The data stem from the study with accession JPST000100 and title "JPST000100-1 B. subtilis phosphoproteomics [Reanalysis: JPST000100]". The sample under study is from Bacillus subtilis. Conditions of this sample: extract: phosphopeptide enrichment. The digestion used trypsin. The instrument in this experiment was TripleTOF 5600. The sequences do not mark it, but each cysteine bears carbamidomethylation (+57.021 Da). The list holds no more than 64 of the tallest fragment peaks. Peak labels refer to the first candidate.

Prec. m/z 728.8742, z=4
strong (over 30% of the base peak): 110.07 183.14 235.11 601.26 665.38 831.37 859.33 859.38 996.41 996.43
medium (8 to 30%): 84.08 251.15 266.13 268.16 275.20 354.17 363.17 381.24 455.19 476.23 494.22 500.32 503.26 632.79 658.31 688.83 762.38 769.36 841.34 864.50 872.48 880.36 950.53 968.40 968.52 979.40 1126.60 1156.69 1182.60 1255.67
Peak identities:
y6²⁺	381.24
b5	601.26
b8	996.41
b12²⁺	688.83
b13²⁺	762.38
y16-NH3²⁺	950.53
b4-NH3²⁺	235.11
b7-H2O	841.34
b8-NH3	979.40
imm K-NH3	84.08
Ranking: {"NNRTDEEHPLGIFHPHQEVHHIKK": "low, 60%", "none of these": "low, 40%"}
Observed mass: 2911.468 Da